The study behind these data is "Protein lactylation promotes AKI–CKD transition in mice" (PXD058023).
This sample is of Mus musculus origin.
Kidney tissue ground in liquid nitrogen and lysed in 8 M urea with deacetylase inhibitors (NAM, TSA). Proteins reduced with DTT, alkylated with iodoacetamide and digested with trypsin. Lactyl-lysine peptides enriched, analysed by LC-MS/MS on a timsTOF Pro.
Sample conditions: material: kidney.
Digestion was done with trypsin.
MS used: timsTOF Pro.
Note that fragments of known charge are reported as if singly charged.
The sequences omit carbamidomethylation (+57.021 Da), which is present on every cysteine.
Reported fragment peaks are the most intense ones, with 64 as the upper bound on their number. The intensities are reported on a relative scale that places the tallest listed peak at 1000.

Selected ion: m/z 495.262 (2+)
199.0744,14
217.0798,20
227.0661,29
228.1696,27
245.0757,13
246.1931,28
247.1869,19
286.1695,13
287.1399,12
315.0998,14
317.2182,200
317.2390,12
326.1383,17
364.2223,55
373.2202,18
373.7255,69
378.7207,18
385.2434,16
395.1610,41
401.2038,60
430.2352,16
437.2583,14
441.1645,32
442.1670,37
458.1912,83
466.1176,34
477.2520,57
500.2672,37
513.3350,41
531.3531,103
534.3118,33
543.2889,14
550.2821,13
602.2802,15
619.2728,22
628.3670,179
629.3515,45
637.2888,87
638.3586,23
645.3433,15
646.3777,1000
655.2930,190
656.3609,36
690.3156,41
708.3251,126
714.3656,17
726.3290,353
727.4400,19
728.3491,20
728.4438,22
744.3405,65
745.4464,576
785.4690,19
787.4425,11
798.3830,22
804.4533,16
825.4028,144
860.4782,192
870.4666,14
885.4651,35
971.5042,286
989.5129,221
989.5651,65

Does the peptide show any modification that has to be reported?
Yes; hydroxyisobutyrylation on K5.

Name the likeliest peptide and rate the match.
- EDVDK(hib)AVK	90%

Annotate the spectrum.
217.0798 a2+ | 227.0661 b2-H2O+ | 228.1696 y2-H2O+ | 245.0757 b2+ | 317.2182 y3+ | 326.1383 b3-H2O+ | 364.2223 y6-H2O++ | 373.2202 y6++ | 385.2434 int K(hib)AV | 401.2038 int DK(hib)A | 441.1645 b4-H2O+ | 531.3531 y4+ | 628.3670 y5-H2O+ | 629.3515 y5-NH3+ | 646.3777 y5+ | 655.2930 b5-H2O+ | 726.3290 b6-H2O+ | 727.4400 y6-H2O+ | 744.3405 b6+ | 745.4464 y6+ | 825.4028 b7-H2O+ | 860.4782 y7+ | 989.5129 prec+

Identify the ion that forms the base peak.
The annotation at m/z 646.3777 is y5+, which stands for the last 5 residues (DKAVK), charge 1+.